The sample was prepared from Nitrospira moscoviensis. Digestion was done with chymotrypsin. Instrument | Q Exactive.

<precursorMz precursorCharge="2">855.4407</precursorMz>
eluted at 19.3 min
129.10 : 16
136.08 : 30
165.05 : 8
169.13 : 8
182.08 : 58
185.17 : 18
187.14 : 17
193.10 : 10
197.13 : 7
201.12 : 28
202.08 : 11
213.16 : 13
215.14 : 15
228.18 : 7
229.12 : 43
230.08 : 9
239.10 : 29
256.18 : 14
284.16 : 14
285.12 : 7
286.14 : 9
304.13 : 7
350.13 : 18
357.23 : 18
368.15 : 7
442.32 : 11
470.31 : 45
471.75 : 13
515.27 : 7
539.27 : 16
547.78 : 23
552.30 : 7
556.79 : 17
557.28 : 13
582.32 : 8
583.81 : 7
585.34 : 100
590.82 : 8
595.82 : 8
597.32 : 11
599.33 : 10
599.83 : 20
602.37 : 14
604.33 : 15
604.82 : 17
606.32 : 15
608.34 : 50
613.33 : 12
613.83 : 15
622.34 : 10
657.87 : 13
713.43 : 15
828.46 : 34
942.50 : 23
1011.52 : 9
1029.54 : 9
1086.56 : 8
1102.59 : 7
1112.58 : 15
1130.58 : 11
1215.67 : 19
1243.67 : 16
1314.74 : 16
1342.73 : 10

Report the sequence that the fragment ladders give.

From precursor m/z 855.4407 and charge 2+, the neutral mass comes to 1708.867 Da.

Start at 19.018 (water plus a proton) and follow the y series from the C-terminus:
y1 182.08: +163.06 = Y
y2 239.10: +57.02 = G
y3 368.15: +129.05 = E
MH+ minus the last y ion: 1341.72 = a stretch that the mass alone does not identify

b series from the N-terminal end, starting value H+ (1.007):
b2 256.18: +255.17 = tentatively R + V, order unknown
b3 357.23: +101.05 = T
b4 470.31: +113.08 = L/I
b5 585.34: +115.03 = D
b6 713.43: +128.09 = K
b7 828.46: +115.03 = D
b8 942.50: +114.04 = N
b9 1029.54: +87.04 = S
b10 1130.58: +101.04 = T
b11 1243.67: +113.09 = L/I
b12 1342.73: +99.06 = V
Difference between MH+ less water and the last b ion: 349.13 = tentatively W + Y, order unknown

Together the steps give <gap 255.17>TLDKDNSTLVEGY, with each open stretch written as its mass. L = Leu or Ile.

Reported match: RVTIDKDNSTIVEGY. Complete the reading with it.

RV accounts for the 255.17 gap (calc. 255.170).
Its calculated mass is 1708.863 Da, and the precursor gives 1708.867.

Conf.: confident
Peaks accounted for:
y1: 182.08
y2: 239.10
y3: 368.15
b2: 256.18
b3: 357.23
b4: 470.31
b5: 585.34
b6: 713.43
b7: 828.46
b8: 942.50
b8^2: 471.75
b9: 1029.54
b9^2: 515.27
b10: 1130.58
b11: 1243.67
b11^2: 622.34
b12: 1342.73
y3-18: 350.13
b9-18: 1011.52
b10-18: 1112.58
b10-18^2: 556.79
b10-17^2: 557.28
b11-18^2: 613.33
a2: 228.18
a4: 442.32
a10: 1102.59
a11: 1215.67
a12: 1314.74
int. IV-28: 185.17
int. TI-28: 187.14
int. TI-18: 197.13
int. VT: 201.12
int. NS: 202.08
int. IV: 213.16
int. TI: 215.14
int. ID: 229.12
int. DN: 230.08
int. VEG: 286.14
imm Y: 136.08
b11-18^2 iso1: 613.83